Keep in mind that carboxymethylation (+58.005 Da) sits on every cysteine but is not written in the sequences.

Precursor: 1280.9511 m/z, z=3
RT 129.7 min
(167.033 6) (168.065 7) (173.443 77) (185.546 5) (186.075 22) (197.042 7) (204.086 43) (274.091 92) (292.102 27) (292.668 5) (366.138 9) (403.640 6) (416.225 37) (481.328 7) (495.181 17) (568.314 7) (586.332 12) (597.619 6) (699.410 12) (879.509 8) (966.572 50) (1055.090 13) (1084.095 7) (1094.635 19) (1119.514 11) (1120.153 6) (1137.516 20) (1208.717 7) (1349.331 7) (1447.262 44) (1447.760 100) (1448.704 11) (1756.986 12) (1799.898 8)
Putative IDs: unidentified
Neutral mass: 3839.831 Da

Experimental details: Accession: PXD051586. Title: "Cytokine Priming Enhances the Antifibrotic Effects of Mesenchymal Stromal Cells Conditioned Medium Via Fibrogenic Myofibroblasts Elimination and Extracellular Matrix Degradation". Sample: Homo sapiens. The sample was digested using trypsin. Instrument | Orbitrap Fusion.